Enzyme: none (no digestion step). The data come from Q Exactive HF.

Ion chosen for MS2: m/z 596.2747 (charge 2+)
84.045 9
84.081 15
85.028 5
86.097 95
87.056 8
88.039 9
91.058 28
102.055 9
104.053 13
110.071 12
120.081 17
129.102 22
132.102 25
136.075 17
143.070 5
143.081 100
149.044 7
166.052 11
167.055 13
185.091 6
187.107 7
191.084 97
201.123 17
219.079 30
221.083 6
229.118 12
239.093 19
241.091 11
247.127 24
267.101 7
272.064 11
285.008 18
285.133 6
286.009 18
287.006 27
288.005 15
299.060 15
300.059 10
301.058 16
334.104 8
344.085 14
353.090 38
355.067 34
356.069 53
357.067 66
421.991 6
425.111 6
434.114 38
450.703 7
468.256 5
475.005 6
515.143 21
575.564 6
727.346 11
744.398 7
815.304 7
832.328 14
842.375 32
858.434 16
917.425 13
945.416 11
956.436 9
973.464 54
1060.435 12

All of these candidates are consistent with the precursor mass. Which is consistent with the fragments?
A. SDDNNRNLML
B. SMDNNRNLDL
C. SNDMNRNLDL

SMDNNRNLDL, listed as B. b and y ions matched to peaks: 2 for A, 10 for B and 6 for C.

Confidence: 0.99
Fragment annotation: 86.10 is L/I immonium, 87.06 is N immonium, 88.04 is D immonium, 104.05 is M immonium, 132.10 is y1, 191.08 is a2, 219.08 is b2, 229.12 is y2-H2O, 247.13 is y2, 334.10 is b3, 744.40 is y6, 815.30 is b7-NH3, 832.33 is b7, 858.43 is y7, 917.43 is a8, 945.42 is b8, 956.44 is y8-NH3, 973.46 is y8, 1060.44 is b9